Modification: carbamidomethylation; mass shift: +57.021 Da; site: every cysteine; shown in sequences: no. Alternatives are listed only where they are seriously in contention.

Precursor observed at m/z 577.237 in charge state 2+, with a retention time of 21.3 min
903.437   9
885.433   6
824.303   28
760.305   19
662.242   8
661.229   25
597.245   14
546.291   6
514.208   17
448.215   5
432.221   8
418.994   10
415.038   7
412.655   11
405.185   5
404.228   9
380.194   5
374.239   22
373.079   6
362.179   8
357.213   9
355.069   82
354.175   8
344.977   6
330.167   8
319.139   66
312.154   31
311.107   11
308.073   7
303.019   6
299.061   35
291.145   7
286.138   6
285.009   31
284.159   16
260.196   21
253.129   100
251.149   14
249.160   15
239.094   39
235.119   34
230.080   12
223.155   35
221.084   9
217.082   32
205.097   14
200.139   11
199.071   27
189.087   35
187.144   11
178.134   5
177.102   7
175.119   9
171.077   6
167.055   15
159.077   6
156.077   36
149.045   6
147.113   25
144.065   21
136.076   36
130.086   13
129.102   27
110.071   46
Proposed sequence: DTLYM[+15.9949]CTPH
Reliability: 0.99
Modified residues: oxidation on M5
Chemical formula: C48H72N12O17S2
Monoisotopic mass: 1152.4580 Da
Intensity explained: 39%
Bonds covered: 6 of 8
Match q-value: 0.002
Observed mass: 1152.459 Da
Fragment assignments:
mz,ion
110.071,H immonium
136.076,Y immonium
156.077,y1
189.087,a2
199.071,b2-H2O
217.082,b2
235.119,y2-H2O
253.129,y2
312.154,b3-H2O
330.167,b3
354.175,y3
412.655,y6++
514.208,y4
597.245,y5-CH4SO
760.305,y6-CH4SO
824.303,y6

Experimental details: Protease for the digest: trypsin. The mass spectrometer used was Q Exactive, with HCD as the fragmentation method.